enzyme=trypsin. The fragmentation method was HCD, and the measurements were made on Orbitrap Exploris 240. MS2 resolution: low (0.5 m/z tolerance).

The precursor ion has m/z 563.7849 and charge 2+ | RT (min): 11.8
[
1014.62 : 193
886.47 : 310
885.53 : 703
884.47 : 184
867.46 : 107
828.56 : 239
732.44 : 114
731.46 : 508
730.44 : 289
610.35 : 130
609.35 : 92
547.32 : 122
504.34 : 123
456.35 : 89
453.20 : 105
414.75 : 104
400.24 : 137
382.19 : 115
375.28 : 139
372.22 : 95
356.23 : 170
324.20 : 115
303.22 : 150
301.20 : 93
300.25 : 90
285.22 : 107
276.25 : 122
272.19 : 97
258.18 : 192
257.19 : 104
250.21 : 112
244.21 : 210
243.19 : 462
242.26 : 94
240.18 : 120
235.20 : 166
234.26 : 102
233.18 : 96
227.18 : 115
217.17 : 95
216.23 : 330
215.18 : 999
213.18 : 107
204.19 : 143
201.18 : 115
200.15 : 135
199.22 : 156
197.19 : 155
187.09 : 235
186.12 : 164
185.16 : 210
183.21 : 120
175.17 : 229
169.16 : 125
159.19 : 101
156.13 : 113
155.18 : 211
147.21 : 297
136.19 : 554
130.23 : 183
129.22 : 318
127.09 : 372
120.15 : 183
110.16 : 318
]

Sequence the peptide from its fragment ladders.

Given a precursor m/z of 563.7849 and a charge of 2+, the neutral mass equals 1125.555 Da.

y ladder from the C-terminus, baseline water + proton = 19.018:
y1 147.21: +128.19 = K/Q
y2 276.25: +129.04 = E
y3 375.28: +99.03 = V
y4 504.34: +129.06 = E
y6 730.44: +226.10 = a gap consistent with E + P, or L/I + L/I
y8 884.47: +154.03 = a gap consistent with G + P
Delta mass, final y ion to intact peptide (MH+): 242.09 = a gap consistent with E + L/I, or K/Q + N

From a start of one proton (1.007), the b ions read from the N-terminal end:
b2 243.19: +242.18 = a gap consistent with E + L/I, or K/Q + N
b3 300.25: +57.06 = G

Joining the ladders at b 300.25 and y 730.44: 96.88 = P

Partial sequence: <gap 242.18>GP<gap 226.10>EVE(K/Q).

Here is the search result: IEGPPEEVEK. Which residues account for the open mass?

IE accounts for the 242.18 gap (calc. 242.127).
PE accounts for the 226.10 gap (calc. 226.095).
Calculated mass 1125.555 Da; observed 1125.555 Da.

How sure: secure, 99%
Peak assignments:
147.21: y1
276.25: y2
375.28: y3
504.34: y4
730.44: y6
884.47: y8
243.19: b2
300.25: b3
129.22: y1-H2O
258.18: y2-H2O
867.46: y8-NH3
215.18: a2
272.19: a3